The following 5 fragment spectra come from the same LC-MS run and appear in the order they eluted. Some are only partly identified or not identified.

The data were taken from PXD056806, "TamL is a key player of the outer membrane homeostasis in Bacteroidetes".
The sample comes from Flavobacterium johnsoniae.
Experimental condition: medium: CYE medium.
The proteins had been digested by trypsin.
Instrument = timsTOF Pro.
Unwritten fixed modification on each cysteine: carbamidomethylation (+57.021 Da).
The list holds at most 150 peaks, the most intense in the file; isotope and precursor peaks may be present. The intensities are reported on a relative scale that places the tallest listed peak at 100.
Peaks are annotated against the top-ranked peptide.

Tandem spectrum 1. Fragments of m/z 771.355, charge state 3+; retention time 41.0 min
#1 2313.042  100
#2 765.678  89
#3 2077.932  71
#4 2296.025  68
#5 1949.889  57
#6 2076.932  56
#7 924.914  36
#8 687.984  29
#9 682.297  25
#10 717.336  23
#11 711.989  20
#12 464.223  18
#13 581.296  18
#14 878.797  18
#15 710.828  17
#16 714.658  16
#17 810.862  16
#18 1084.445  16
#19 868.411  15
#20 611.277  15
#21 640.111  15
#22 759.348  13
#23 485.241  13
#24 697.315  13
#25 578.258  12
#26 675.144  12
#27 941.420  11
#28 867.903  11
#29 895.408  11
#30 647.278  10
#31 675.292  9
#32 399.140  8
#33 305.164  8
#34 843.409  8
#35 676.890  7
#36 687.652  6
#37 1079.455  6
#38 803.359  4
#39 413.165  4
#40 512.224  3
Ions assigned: 305.16 is y2-NH3, 464.22 is b4, 578.26 is b5, 765.68 is prec-NH3^3, 810.86 is y13^2, 867.90 is y14^2, 868.41 is y14^2 13C, 924.91 is y15^2, 1949.89 is y16
Proposed peptide: YAQTNNTTAANN[Deamidated]QYRDYFR (20%); or YAQTNNTTAAN[Deamidated]NQYRDYFR (20%); or YAQTNNTTAANNQ[Deamidated]YRDYFR (10%); or something else (50%)
Localization is not certain.
Neutral mass: 2311.043 Da

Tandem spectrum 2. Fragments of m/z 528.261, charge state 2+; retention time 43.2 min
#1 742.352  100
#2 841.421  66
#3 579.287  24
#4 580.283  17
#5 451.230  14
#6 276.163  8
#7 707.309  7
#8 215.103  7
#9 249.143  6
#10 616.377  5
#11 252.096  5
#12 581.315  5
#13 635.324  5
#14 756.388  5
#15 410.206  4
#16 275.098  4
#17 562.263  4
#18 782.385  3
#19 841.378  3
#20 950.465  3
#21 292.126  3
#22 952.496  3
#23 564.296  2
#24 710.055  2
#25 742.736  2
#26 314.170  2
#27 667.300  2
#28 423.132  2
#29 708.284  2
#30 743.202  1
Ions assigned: 215.10 is b2, 314.17 is b3, 451.23 is y3, 562.26 is y4-NH3, 579.29 is y4, 742.35 is y5, 841.42 is y6
Proposed peptide: DVVYQFQ[Deamidated]R (98%)
Neutral mass: 1054.507 Da

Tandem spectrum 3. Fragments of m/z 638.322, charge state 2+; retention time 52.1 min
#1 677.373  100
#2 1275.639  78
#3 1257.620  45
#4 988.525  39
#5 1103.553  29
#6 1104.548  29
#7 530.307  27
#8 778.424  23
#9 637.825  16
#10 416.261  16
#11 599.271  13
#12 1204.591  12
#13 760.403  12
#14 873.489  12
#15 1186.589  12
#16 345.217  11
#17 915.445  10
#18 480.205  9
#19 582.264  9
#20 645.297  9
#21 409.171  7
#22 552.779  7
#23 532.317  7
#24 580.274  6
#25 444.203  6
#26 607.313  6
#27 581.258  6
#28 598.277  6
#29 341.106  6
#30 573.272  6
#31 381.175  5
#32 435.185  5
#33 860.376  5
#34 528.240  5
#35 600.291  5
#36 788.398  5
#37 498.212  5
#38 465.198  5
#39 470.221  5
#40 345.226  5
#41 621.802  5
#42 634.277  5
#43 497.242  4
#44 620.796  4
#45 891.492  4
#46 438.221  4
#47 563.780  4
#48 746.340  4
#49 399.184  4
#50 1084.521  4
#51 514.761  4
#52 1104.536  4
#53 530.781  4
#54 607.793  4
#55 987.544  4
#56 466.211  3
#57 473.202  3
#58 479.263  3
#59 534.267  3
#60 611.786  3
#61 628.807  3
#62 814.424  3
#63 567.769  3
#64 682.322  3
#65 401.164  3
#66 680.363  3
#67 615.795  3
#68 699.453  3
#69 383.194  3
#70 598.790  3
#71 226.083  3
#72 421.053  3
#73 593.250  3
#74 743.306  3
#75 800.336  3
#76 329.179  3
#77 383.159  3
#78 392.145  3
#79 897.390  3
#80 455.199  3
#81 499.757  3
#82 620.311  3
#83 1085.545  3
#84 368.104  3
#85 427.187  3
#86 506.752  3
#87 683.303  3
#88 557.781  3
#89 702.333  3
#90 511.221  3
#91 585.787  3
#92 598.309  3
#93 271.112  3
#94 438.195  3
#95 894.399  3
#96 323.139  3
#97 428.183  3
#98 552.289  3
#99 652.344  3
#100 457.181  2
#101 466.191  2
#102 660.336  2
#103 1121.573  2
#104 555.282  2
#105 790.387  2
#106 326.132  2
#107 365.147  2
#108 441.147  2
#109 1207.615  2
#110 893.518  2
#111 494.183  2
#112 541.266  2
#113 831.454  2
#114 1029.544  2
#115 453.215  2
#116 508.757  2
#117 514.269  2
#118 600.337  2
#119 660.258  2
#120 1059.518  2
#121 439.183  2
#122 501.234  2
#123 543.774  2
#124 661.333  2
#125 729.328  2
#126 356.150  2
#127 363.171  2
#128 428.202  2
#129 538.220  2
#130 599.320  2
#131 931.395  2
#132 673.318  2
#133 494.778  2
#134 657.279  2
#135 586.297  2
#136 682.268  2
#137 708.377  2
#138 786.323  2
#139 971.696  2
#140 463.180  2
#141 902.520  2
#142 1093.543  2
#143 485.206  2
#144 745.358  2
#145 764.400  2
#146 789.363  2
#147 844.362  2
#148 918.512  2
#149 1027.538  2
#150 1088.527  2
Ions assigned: 345.23 is y3, 368.10 is b4-NH3, 416.26 is y4, 427.19 is TDN[Ammonia-loss]L internal, 480.21 is b5-H2O, 498.21 is b5, 530.31 is y5, 543.77 is y10-NH3^2, 552.29 is y10^2, 581.26 is b6-H2O, 599.27 is b6, 660.34 is y6-NH3, 677.37 is y6, 746.34 is b7, 760.40 is y7-H2O, 778.42 is y7, 860.38 is b8, 873.49 is y8-H2O, 891.49 is y8, 988.53 is y9, 1085.55 is y10-H2O, 1103.55 is y10, 1104.55 is y10 13C, 1186.59 is y11-H2O, 1204.59 is y11, 1275.64 is prec
Proposed peptide: ATDN[Ammonia-loss]LTFNAGLR (75%); or something else (25%)
Neutral mass: 1274.629 Da

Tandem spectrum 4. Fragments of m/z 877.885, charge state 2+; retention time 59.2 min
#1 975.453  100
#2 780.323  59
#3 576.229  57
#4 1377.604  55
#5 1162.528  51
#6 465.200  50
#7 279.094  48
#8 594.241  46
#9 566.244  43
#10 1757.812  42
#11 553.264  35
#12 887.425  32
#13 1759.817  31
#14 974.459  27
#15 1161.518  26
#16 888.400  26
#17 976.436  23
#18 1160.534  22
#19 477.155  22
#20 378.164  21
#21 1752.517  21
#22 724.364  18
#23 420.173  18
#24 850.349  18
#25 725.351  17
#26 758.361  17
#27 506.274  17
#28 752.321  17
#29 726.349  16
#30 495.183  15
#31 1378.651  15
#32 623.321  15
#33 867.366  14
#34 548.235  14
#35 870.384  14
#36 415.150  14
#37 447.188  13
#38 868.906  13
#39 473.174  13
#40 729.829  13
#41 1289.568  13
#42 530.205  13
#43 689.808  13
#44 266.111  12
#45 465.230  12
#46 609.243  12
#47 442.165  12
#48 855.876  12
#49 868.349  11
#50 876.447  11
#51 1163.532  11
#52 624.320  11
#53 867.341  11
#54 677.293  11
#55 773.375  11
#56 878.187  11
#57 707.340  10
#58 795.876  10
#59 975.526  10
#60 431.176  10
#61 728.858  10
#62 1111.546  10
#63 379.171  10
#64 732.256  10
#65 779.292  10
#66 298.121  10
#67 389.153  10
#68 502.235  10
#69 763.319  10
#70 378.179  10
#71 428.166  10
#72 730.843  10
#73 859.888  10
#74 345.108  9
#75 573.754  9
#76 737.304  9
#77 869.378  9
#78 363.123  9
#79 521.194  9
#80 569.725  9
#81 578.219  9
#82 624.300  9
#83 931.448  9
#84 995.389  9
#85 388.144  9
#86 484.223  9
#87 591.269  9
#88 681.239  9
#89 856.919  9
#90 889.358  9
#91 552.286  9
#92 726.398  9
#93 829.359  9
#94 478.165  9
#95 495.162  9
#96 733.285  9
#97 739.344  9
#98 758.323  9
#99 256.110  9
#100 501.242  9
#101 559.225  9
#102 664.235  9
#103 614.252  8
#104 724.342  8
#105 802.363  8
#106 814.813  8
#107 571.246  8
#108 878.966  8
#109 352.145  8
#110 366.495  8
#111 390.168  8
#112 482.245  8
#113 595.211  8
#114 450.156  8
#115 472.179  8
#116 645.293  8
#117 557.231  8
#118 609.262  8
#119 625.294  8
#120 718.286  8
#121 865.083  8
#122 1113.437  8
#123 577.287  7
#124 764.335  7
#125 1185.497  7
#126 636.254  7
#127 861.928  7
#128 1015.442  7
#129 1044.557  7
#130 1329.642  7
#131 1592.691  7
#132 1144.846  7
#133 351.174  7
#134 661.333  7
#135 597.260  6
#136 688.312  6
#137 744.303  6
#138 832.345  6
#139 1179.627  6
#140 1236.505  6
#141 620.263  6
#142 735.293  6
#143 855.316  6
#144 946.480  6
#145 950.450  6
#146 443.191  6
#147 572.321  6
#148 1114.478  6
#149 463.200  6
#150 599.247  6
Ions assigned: 279.09 is b2, 378.16 is b3, 431.18 is DVSE internal, 447.19 is b4-H2O, 465.20 is b4, 502.24 is VSEW internal, 553.26 is y5, 566.24 is a5, 576.23 is b5-H2O, 594.24 is b5, 624.30 is y6, 707.34 is y7-H2O, 725.35 is y7, 726.35 is y7 13C, 729.83 is y13-H2O^2, 780.32 is b6, 867.34 is b7, 868.35 is b7 13C, 869.38 is prec-NH3^2, 870.38 is y8-H2O, 888.40 is y8, 975.45 is y9, 1113.44 is b9-H2O, 1161.52 is y10, 1377.60 is y12
Proposed peptide: YDVSEWSYTAAGN[Deamidated]YK (90%)
Neutral mass: 1753.755 Da

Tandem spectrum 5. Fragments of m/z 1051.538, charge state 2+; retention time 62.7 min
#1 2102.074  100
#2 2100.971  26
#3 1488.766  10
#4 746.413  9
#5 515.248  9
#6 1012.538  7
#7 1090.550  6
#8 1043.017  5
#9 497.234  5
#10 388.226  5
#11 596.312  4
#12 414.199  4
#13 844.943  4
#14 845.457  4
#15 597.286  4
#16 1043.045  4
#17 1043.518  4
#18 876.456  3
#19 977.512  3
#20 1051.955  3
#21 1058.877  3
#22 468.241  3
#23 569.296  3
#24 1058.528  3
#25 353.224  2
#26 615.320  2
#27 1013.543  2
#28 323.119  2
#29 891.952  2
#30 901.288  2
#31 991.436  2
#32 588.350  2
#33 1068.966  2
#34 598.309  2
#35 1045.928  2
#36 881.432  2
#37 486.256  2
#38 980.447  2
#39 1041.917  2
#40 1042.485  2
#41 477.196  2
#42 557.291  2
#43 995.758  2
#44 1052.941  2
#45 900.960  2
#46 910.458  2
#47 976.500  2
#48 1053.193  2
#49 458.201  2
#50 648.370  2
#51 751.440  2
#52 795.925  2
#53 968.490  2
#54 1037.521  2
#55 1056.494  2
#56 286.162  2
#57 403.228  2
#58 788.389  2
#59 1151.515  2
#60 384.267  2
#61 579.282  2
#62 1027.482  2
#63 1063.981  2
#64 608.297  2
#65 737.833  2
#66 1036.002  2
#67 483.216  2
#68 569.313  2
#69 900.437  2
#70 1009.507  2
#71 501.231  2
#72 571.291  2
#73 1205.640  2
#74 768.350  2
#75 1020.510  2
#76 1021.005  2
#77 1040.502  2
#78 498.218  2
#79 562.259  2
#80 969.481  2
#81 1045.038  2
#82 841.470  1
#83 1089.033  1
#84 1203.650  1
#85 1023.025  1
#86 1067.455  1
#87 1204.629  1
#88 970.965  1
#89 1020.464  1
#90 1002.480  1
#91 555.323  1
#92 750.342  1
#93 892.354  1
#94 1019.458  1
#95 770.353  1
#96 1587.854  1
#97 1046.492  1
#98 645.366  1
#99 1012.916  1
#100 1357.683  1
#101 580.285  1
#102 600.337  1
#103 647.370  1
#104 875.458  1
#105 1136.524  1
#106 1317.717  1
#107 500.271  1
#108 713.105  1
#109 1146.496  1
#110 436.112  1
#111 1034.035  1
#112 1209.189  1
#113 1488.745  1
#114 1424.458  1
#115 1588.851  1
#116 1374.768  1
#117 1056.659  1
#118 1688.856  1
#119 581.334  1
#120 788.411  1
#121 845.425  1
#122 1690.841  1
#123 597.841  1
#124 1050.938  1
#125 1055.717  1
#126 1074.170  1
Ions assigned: 388.23 is y3, 414.20 is b4, 497.23 is b5-H2O, 498.22 is b5-NH3, 515.25 is b5, 588.35 is y5, 596.31 is b6-H2O, 597.29 is b6-NH3, 645.37 is y6, 746.41 is y7, 768.35 is b8-H2O, 844.94 is y16^2, 875.46 is y8, 881.43 is b9-H2O, 900.96 is y17-NH3^2, 976.50 is y9, 1012.54 is b10, 1013.54 is b10 13C, 1023.03 is y19^2, 1043.02 is prec-NH3^2, 1043.52 is prec-NH3^2 13C, 1090.55 is y10, 1203.65 is y11, 1488.77 is y14, 1587.85 is y15, 1588.85 is y15 13C, 1688.86 is y16, 2102.07 is prec
Proposed peptide: GNIETVN[Deamidated]GLINTETGTVNVR (95%)
Neutral mass: 2101.061 Da